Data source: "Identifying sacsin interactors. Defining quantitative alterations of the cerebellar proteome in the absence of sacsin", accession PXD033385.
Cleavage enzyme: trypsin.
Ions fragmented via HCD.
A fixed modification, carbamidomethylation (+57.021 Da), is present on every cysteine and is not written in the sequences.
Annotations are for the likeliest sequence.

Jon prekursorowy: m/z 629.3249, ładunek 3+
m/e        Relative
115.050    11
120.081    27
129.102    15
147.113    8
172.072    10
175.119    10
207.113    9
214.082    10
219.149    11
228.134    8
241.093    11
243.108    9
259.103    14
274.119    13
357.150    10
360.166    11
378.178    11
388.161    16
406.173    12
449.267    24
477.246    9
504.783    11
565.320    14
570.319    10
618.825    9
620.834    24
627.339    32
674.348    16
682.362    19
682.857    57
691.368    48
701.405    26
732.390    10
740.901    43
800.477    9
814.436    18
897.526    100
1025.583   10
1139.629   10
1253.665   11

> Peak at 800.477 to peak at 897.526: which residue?
Spacing 97.049 -> proline (P), residue mass 97.053.

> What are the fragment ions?
y1 147.113, y8 701.405, y9 800.477, y10 897.526, y10^2 449.267, y11 1025.583, y12 1139.629, y12^2 570.319, y13 1253.665, y13^2 627.339, y14^2 691.368, y15^2 740.901, y16^2 814.436, b2 115.050, b3 172.072, b4 259.103, b5 406.173, y1-H2O 129.102, y11-NH3^2 504.783, y13-NH3^2 618.825, y14-NH3^2 682.857, y15-NH3^2 732.390, b4-H2O 241.093, b5-H2O 388.161, a5 378.178, internal VQ 228.134, internal QN 243.108, internal QNN 357.150, imm(F) 120.081

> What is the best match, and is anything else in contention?
GGGSFVQNNQPVGLRGGGGK, high

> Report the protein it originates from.
Kinesin-1 heavy chain (Kif5b, Q61768, Mus musculus), residues 942 to 961.

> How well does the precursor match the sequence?
Taking 629.3258 as the calculated m/z, the error equals -1.4 ppm.

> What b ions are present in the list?
b2, b3, b4 and b5.